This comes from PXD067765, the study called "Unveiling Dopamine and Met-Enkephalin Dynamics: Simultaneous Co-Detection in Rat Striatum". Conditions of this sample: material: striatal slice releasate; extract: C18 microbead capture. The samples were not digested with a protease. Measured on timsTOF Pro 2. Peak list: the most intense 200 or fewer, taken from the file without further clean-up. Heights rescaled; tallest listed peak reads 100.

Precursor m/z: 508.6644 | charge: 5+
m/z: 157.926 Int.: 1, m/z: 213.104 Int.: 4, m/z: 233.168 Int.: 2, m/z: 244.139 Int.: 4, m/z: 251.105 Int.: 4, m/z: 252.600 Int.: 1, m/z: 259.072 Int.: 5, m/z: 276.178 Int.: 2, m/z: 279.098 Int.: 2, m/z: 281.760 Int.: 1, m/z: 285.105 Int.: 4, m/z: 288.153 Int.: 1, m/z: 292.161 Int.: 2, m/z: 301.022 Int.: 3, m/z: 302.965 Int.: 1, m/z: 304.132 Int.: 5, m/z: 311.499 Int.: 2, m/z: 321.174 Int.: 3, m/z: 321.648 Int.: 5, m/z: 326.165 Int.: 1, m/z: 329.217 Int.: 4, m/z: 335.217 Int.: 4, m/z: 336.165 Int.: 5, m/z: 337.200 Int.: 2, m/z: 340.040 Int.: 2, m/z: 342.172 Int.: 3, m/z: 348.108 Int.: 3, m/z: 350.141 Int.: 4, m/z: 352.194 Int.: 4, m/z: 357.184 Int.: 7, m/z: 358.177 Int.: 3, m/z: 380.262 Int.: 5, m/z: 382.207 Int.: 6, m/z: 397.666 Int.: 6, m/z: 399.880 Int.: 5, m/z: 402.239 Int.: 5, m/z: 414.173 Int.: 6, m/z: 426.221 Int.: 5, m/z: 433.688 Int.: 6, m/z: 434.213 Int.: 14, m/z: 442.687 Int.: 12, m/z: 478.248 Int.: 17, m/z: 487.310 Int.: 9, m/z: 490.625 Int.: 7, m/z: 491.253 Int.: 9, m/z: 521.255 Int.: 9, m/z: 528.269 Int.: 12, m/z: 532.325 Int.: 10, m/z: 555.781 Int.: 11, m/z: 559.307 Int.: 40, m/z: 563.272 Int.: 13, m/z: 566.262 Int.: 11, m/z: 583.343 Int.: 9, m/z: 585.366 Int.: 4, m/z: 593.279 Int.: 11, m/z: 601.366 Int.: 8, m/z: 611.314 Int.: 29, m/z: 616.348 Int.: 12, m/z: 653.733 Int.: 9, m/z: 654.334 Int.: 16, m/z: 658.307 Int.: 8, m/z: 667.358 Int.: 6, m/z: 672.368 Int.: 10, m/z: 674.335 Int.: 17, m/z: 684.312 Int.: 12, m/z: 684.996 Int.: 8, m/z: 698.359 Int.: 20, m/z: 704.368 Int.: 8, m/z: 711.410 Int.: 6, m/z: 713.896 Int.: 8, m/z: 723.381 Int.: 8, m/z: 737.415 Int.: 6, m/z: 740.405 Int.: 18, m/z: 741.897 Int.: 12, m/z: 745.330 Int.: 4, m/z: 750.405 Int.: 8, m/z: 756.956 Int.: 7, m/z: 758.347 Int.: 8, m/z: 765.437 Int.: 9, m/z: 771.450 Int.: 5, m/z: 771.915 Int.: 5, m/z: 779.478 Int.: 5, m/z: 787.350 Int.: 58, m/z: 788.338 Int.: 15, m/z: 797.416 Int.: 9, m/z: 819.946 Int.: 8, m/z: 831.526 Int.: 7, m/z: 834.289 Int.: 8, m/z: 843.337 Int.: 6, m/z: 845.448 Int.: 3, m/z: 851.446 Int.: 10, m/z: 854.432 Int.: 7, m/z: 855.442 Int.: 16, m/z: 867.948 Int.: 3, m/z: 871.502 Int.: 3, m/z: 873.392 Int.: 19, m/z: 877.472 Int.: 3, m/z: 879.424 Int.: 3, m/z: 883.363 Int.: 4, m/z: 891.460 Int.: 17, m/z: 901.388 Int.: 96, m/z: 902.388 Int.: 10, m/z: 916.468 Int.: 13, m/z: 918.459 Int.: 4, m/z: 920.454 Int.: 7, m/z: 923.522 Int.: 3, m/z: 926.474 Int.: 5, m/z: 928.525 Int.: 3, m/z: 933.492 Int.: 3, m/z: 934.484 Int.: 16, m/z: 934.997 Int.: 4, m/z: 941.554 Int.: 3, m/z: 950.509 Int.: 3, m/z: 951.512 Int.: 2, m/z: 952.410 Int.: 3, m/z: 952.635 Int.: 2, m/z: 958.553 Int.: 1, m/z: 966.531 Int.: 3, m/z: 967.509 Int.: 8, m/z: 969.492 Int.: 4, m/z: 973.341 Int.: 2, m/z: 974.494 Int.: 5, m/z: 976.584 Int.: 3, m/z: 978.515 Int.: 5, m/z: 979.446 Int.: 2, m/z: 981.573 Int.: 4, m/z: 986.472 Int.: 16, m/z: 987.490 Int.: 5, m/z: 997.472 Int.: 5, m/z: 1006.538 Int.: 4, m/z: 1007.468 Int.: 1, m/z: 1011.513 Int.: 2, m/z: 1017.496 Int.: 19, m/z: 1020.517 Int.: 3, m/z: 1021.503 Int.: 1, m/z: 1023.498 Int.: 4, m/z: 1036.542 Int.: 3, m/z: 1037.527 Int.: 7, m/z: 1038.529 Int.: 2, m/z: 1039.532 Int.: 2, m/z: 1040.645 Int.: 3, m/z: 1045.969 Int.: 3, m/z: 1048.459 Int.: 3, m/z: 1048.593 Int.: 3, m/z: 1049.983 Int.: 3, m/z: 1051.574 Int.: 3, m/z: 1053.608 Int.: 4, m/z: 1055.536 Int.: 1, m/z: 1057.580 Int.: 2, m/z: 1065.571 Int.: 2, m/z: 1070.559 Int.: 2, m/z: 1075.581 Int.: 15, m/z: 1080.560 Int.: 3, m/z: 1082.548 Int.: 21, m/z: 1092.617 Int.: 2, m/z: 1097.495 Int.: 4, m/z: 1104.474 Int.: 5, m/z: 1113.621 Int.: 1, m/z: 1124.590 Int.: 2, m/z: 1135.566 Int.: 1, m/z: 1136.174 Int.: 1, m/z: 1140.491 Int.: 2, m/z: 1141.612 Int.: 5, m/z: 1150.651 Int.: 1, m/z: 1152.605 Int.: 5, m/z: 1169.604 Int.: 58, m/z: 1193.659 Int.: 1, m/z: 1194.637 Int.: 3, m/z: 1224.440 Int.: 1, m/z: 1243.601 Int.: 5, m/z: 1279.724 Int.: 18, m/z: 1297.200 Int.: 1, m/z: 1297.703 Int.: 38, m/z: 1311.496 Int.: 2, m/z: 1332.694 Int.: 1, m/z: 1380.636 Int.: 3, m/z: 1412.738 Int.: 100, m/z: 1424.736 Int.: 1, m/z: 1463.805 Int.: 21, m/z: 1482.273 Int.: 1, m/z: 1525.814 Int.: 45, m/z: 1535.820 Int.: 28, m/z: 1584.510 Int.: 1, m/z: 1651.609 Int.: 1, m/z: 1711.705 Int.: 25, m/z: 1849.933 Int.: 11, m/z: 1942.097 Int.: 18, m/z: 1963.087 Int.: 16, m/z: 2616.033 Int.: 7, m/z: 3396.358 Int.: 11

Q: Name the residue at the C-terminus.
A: Serine (S).

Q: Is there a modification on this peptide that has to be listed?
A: No, there is none to report.

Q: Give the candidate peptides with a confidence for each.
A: RQHSYDNILDKPREIDLSRPS (confidence 0.99)

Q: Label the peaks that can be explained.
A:
ion	m/z
internal SR	244.139
internal YD	279.098
y3-NH3	342.172
b7-NH3²⁺	442.687
b4-H2O	491.253
y9-NH3²⁺	528.269
b9-NH3²⁺	555.781
y5	559.307
internal PREID	611.314
y6	674.335
y12-NH3²⁺	698.359
b6	787.350
y14²⁺	819.946
b14-H2O²⁺	867.948
a7	873.392
b7-H2O	883.363
b7	901.388
b7 M+1	902.388
y8	916.468
b15²⁺	933.492
y16²⁺	934.484
y16²⁺ M+1	934.997
y17-NH3²⁺	1007.468
y9-NH3	1055.536
b18-NH3²⁺	1082.548
y10-NH3	1152.605
y10	1169.604
y11-H2O	1279.724
y11	1297.703
y12	1412.738
y13	1525.814
y16-H2O	1849.933

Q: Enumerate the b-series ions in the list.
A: b6, b7 and b15.

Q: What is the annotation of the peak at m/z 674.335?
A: m/z 674.335 is y6: the last 6 residues (DLSRPS), charge 1+.

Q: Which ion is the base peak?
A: mz=1412.738; ion=y12; description=the last 12 residues (DKPREIDLSRPS), charge 1+